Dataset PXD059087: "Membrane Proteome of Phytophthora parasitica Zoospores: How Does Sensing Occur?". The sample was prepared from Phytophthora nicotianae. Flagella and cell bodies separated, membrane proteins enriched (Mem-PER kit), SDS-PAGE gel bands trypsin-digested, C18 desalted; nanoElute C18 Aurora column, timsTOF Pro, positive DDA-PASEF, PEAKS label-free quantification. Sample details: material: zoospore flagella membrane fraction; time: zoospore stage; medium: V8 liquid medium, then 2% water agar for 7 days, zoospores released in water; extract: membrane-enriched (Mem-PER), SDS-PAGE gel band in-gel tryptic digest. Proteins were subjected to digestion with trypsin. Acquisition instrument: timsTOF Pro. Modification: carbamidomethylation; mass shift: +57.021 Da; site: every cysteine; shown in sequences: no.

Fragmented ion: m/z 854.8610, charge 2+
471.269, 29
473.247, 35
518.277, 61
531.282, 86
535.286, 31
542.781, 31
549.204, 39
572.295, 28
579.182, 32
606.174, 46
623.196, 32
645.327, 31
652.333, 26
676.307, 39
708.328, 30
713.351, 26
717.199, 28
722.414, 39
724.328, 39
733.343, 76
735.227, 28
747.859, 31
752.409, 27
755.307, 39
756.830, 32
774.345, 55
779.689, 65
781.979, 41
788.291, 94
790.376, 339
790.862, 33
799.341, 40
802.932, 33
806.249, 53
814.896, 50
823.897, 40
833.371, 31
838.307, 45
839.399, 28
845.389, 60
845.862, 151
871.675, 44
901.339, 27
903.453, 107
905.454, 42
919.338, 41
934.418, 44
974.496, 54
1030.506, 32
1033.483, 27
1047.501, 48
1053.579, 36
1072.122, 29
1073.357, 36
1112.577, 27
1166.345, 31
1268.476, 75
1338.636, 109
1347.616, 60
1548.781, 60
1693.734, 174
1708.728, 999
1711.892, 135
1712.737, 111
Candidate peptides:
  MDDDEEALGSDGELGR (confidence 0.90)
Molecular formula: C66H105N19O32S | Precursor mass error: +10.6 ppm | Intensity explained: 25% | Observed mass: 1707.707 Da
Marked peaks:
471.269, 29 "unassigned"
473.247, 35 "unassigned"
518.277, 61 "unassigned"
531.282, 86 "y5"
535.286, 31 "unassigned"
542.781, 31 "unassigned"
549.204, 39 "unassigned"
572.295, 28 "unassigned"
579.182, 32 "unassigned"
606.174, 46 "b5"
623.196, 32 "unassigned"
645.327, 31 "unassigned"
652.333, 26 "unassigned"
676.307, 39 "unassigned"
708.328, 30 "unassigned"
713.351, 26 "unassigned"
717.199, 28 "b6-H2O"
722.414, 39 "unassigned"
724.328, 39 "unassigned"
733.343, 76 "y7"
735.227, 28 "b6"
747.859, 31 "unassigned"
752.409, 27 "unassigned"
755.307, 39 "unassigned"
756.830, 32 "unassigned"
774.345, 55 "unassigned"
779.689, 65 "unassigned"
781.979, 41 "unassigned"
788.291, 94 "unassigned"
790.376, 339 "y8"
790.862, 33 "unassigned"
799.341, 40 "unassigned"
802.932, 33 "unassigned"
806.249, 53 "b7"
814.896, 50 "unassigned"
823.897, 40 "unassigned"
833.371, 31 "unassigned"
838.307, 45 "unassigned"
839.399, 28 "unassigned"
845.389, 60 "unassigned"
845.862, 151 "p-H2O^2+"
871.675, 44 "unassigned"
901.339, 27 "b8-H2O"
903.453, 107 "y9"
905.454, 42 "unassigned"
919.338, 41 "b8"
934.418, 44 "unassigned"
974.496, 54 "y10"
1030.506, 32 "unassigned"
1033.483, 27 "unassigned"
1047.501, 48 "unassigned"
1053.579, 36 "unassigned"
1072.122, 29 "unassigned"
1073.357, 36 "unassigned"
1112.577, 27 "unassigned"
1166.345, 31 "unassigned"
1268.476, 75 "unassigned"
1338.636, 109 "unassigned"
1347.616, 60 "y13"
1548.781, 60 "unassigned"
1693.734, 174 "unassigned"
1708.728, 999 "unassigned"
1711.892, 135 "unassigned"
1712.737, 111 "unassigned"